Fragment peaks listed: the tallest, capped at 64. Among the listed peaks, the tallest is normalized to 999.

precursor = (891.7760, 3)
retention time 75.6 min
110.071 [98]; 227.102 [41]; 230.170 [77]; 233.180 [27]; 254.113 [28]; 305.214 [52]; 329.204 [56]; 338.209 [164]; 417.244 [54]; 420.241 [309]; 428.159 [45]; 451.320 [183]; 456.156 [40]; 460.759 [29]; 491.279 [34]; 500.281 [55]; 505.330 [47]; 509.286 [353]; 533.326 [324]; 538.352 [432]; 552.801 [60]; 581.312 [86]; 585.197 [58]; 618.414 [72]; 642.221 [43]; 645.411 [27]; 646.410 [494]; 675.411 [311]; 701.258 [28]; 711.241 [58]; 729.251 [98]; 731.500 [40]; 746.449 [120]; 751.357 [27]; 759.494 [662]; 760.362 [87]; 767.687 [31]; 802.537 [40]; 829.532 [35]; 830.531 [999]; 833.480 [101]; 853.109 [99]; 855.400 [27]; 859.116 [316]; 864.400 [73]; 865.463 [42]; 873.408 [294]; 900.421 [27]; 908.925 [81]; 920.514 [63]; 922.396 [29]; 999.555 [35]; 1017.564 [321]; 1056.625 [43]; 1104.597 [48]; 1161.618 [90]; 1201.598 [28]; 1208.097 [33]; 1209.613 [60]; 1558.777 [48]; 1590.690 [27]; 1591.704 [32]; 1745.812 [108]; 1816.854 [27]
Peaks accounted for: {"110.071": "imm H", "227.102": "int(PE)", "305.214": "cleaved tag", "329.204": "y3-H2O(2+)", "338.209": "y3(2+)", "417.244": "y5(2+)", "420.241": "b1", "451.320": "y1", "460.759": "y6(2+)", "500.281": "y7-H2O(2+)", "505.330": "a2", "509.286": "y7(2+)", "533.326": "b2", "538.352": "y2", "552.801": "y8(2+)", "581.312": "y9(2+)", "618.414": "a3", "646.410": "b3", "675.411": "y3", "731.500": "a4", "746.449": "y4", "759.494": "b4", "760.362": "y12-H3PO4(2+)", "802.537": "a5", "830.531": "b5", "833.480": "y5", "859.116": "precursor-H3PO4(3+)", "873.408": "y14-H3PO4(2+)", "908.925": "y15-H3PO4(2+)", "920.514": "y6", "922.396": "y14(2+)", "999.555": "y7-H2O", "1017.564": "y7", "1056.625": "b7", "1104.597": "y8", "1161.618": "y9", "1558.777": "b12-H3PO4", "1745.812": "y14-H3PO4", "1816.854": "y15-H3PO4"}
Sequence: [TMTpro]-DIILAPES[Phospho]C[Carbamidomethyl]EGSPSSAHSK[TMTpro], confident
Mods: a TMTpro tag on the N-terminus, phosphorylation on S8, carbamidomethylation on C9 and a TMTpro tag on K19 | Calculated mass: 2672.3014 Da | Precursor error: +1.8 ppm | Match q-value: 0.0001 | Order not shown by the fragments: P6-E7, S8-E10

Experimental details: The sample analysed here came from Mus musculus. The digesting enzyme was trypsin. Instrument: Orbitrap Fusion; fragmentation: HCD.